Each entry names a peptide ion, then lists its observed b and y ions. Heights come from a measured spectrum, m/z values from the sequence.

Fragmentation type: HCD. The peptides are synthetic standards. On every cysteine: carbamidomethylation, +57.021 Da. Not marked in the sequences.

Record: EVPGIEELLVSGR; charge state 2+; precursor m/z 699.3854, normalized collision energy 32
175.119	2	y1
229.118	4	b2
232.140	3	y2
319.172	11	y3
326.171	1	b3
383.193	1	b4
418.241	13	y4
496.277	1	b5
531.325	16	y5
585.330	100	y11²⁺
634.864	1	y12²⁺
644.409	15	y6
773.452	19	y7
902.494	30	y8
980.530	1	b9
1015.578	8	y9
1072.600	19	y10
1169.652	24	y11

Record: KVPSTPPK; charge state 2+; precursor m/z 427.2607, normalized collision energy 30
147.113	10	y1
228.171	14	b2
244.166	11	y2
313.679	22	y6²⁺
341.218	50	y3
442.266	4	y4
626.351	100	y6
725.419	4	y7

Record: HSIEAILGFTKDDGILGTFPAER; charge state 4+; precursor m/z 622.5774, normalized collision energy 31
175.119	15	y1
225.098	3	b2
236.629	22	y4²⁺
304.162	1	y2
310.164	7	y5²⁺
326.177	1	b6²⁺
338.182	10	b3
375.199	10	y3
411.229	1	b8²⁺
445.740	1	y8²⁺
467.225	1	b4
472.251	100	y4
533.279	2	b15³⁺
538.262	2	b5
599.335	1	b11²⁺
619.320	21	y5
623.663	2	b18³⁺
651.346	18	b6
656.848	3	b12²⁺
714.362	3	b13²⁺
720.367	11	y6
742.873	13	b14²⁺
760.391	8	y14²⁺
764.430	15	b7
777.389	39	y7
799.415	10	b15²⁺
821.452	8	b8
833.925	2	y15²⁺
884.467	3	b17²⁺
890.473	6	y8
968.520	7	b9
1069.568	4	b10

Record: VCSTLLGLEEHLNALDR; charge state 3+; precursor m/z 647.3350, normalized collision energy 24
175.119	2	y1
260.106	21	b2
290.146	1	y2
347.138	2	b3
403.230	1	y3
419.730	1	y7²⁺
448.186	1	b4
474.267	1	y4
484.251	1	y8²⁺
548.773	2	y9²⁺
561.270	2	b5
588.310	3	y5
605.315	3	y10²⁺
633.826	29	y11²⁺
674.354	1	b6
690.367	26	y12²⁺
701.394	2	y6
731.376	1	b7
746.910	12	y13²⁺
797.433	17	y14²⁺
838.453	2	y7
840.949	100	y15²⁺
844.460	1	b8
883.443	1	b16²⁺
920.965	21	y16²⁺
967.496	2	y8
1096.538	2	y9
1209.622	1	y10
1266.644	2	y11
1379.728	1	y12

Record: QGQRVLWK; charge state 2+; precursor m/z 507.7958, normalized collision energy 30
147.113	88	y1
186.087	4	b2
285.161	5	b5²⁺
314.146	1	b3
333.192	76	y2
341.703	5	b6²⁺
415.256	3	y6²⁺
434.743	27	b7²⁺
443.767	6	y7²⁺
446.276	12	y3
470.247	8	b4
545.345	5	y4
569.315	20	b5
682.399	100	b6
701.446	6	y5
829.504	7	y6
868.479	66	b7
886.526	24	y7

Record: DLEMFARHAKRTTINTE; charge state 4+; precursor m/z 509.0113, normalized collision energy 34
148.060	100	y1
229.118	53	b2
249.108	27	y2
358.161	16	b3
466.592	4	y12³⁺
486.254	1	b12³⁺
489.201	1	b4
500.737	3	b8²⁺
517.285	1	y9²⁺
519.937	8	b13³⁺
557.631	7	b14³⁺
595.646	29	b15³⁺
602.309	6	y15³⁺
629.328	8	b16³⁺
699.384	9	y12²⁺
772.918	2	y13²⁺
779.401	33	b13²⁺
835.943	5	b14²⁺
892.965	14	b15²⁺

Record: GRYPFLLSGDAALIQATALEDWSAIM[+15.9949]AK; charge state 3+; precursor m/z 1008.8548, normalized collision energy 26
147.113	17	y1
218.150	18	y2
365.185	72	y3
478.269	29	y4
549.307	30	y5
589.304	14	b11²⁺
624.822	55	b12²⁺
636.339	50	y6
681.364	75	b13²⁺
737.906	23	b14²⁺
801.936	26	b15²⁺
822.418	33	y7
832.422	20	y15²⁺
837.454	45	b16²⁺
847.482	21	b7
887.978	28	b17²⁺
923.497	24	b18²⁺
937.445	51	y8
1066.487	88	y9
1179.571	100	y10
1250.609	66	y11
1351.656	59	y12
1361.721	60	b13
1422.693	30	y13
1474.805	32	b14

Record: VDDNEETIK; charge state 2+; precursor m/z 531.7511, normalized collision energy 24
147.113	17	y1
215.103	32	b2
260.197	8	y2
330.130	10	b3
361.245	7	y3
444.173	4	b4
482.217	14	y8²⁺
490.287	10	y4
619.330	10	y5
702.258	4	b6
733.373	17	y6
803.305	4	b7
848.400	55	y7
916.389	6	b8
963.427	100	y8

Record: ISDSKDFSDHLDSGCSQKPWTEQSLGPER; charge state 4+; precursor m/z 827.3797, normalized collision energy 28
175.119	19	y1
201.123	23	b2
316.150	10	b3
401.214	8	y3
403.182	6	b4
458.230	36	y8²⁺
458.236	36	y4
531.277	6	b5
566.749	48	b10²⁺
571.320	13	y5
623.291	18	b11²⁺
646.304	14	b6
650.320	49	y11²⁺
658.352	27	y6
680.804	27	b12²⁺
702.313	5	b19³⁺
714.367	13	y12²⁺
724.320	8	b13²⁺
752.831	5	b14²⁺
764.339	5	b20³⁺
771.362	16	y20³⁺
786.410	24	y7
793.373	5	b7
798.022	3	b21³⁺
809.705	3	y21³⁺
832.846	12	b15²⁺
838.715	4	y22³⁺
841.036	4	b22³⁺
876.362	16	b16²⁺
880.405	3	b8
887.738	9	y23³⁺
901.928	5	y15²⁺
915.453	28	y8
926.080	16	y24³⁺
930.439	12	y16²⁺
940.392	19	b17²⁺
950.428	2	b25³⁺
968.779	6	y25³⁺
969.435	13	b26³⁺
973.955	28	y17²⁺
995.432	27	b9
997.789	8	y26³⁺
1004.439	17	b18²⁺
1016.501	35	y9
1031.468	53	y18²⁺
1065.142	19	y28³⁺
1088.010	16	y19²⁺
1132.491	11	b10
1156.540	10	y20²⁺
1202.580	14	y10
1214.053	3	y21²⁺
1245.575	3	b11
1299.633	100	y11
1360.602	3	b12
1427.728	3	y12

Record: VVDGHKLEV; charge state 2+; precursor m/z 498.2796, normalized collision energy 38
118.086	35	y1
199.144	73	b2
247.129	10	y2
313.187	12	y5²⁺
314.171	9	b3
341.698	24	y6²⁺
360.213	4	y3
399.211	41	y7²⁺
439.740	9	b8²⁺
448.745	24	y8²⁺
488.308	100	y4
508.251	16	b5
625.367	27	y5
636.346	25	b6
682.388	41	y6
749.430	14	b7
797.415	93	y7
878.473	15	b8
896.484	28	y8

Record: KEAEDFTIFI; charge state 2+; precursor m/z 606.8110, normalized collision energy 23
132.102	11	y1
279.170	95	y2
392.254	2	y3
411.187	2	b7²⁺
458.225	2	b4
467.729	5	b8²⁺
493.302	1	y4
541.264	6	b9²⁺
573.251	1	b5
720.320	3	b6
821.368	12	b7
934.452	100	b8
1081.520	14	b9

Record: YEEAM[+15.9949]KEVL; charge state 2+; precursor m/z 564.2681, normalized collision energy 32
132.102	37	y1
231.170	16	y2
293.113	100	b2
384.665	2	b6²⁺
422.156	17	b3
449.187	20	b7²⁺
488.308	23	y4
493.193	8	b4
498.721	2	b8²⁺
635.343	13	y5
640.228	10	b5
706.380	17	y6
768.323	10	b6
835.423	33	y7
897.366	49	b7
964.466	13	y8
996.434	12	b8

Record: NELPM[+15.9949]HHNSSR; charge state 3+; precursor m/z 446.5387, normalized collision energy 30
244.093	13	b2
369.176	13	y6²⁺
463.226	13	y4
491.220	100	y8²⁺
547.762	14	y9²⁺
600.285	12	y5
737.344	13	y6

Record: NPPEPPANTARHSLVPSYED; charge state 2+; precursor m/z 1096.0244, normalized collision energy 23
212.103	6	b2
309.156	3	b3
438.198	21	b4
610.235	100	y5
709.304	8	y6
741.876	3	b14²⁺
791.410	21	b15²⁺
822.388	2	y7
839.937	3	b16²⁺
877.429	59	y16²⁺
883.453	3	b17²⁺
964.984	3	b18²⁺
990.477	42	y18²⁺
1029.506	14	b19²⁺
1039.003	81	y19²⁺
1046.479	3	y9
1202.580	2	y10
1282.629	3	b12
1482.745	6	b14
1581.813	60	b15
1656.798	3	y15
1753.850	17	y16
1882.893	3	y17
1979.946	8	y18